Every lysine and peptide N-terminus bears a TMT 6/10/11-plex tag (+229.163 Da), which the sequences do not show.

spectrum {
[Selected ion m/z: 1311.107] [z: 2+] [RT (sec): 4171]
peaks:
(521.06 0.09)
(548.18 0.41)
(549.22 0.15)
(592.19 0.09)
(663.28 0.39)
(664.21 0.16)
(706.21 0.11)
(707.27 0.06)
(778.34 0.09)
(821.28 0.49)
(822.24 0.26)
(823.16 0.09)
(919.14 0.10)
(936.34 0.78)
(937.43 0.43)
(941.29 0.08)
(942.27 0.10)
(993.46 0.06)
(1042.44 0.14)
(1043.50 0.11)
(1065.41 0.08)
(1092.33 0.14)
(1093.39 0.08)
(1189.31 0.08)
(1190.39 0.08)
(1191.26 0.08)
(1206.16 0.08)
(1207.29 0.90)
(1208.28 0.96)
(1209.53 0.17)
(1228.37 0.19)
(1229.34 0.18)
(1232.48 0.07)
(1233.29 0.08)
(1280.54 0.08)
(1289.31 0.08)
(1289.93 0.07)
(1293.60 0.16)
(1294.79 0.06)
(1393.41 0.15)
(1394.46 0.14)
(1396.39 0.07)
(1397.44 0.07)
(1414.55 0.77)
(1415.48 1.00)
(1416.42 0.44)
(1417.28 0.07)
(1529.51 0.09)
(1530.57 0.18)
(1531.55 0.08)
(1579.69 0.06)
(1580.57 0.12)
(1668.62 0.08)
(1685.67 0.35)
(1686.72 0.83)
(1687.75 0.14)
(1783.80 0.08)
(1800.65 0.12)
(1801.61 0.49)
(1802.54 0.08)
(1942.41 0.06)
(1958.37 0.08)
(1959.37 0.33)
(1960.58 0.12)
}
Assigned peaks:
  548.18 y(3) +ATK
  663.28 y(4) +D
  778.34 y(5) +D
  941.29 y(6) +Y
  1042.44 y(7) +T
  1228.37 y(8) +W
  1414.55 y(10) +GE
  1529.51 y(11) +D
  1685.67 y(13) +GV
  1800.65 y(14) +N(deam)
  521.06 b(2) +QY
  592.19 b(3) +A
  706.21 b(4) +N
  821.28 b(5) +D
  936.34 b(6) +N(deam)
  993.46 b(7) +G
  1092.33 b(8) +V
  1207.29 b(9) +D
  1393.41 b(11) +GE
  1579.69 b(12) +W
  1396.39 y(10)-H2O
  1668.62 y(13)-NH3
  919.14 b(6)-NH3
  1189.31 b(9)-H2O
  1190.39 b(9)-NH3
  549.22 y(3) 13C
  664.21 y(4) 13C
  707.27 b(4) 13C
  822.24 b(5) 13C
  937.43 b(6) 13C
  1043.50 y(7) 13C
  1093.39 b(8) 13C
  1229.34 y(8) 13C
  1394.46 b(11) 13C
Rank 1: QYANDN(deam)GVDGEWTYDDATK (0.95)
Modified residues: deamidation on N6 | Elemental formula: C108[13C]8H167N25[15N]2O42 | Monoisotopic mass: 2620.1971 Da | Share of listed intensity explained: 54% | Cleavages seen: 14 of 18 | Protein's organism: Streptococcus sp. | Observed mass: 2620.199 Da

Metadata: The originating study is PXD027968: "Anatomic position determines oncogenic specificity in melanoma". Taxon: Homo sapiens. Experimental condition: strain: WM3918; material: melanoma cells; genotype: CRKL overexpression; extract: anti-V5 immunoprecipitation; multiplexed groups: V5-tagged CRKL bait (6 replicates) and untagged CRKL control (5 replicates). Enzymatic digestion was performed using trypsin. Spectra from Orbitrap Fusion Lumos, fragmentation method CID. MS2 resolution: low (0.5 m/z tolerance).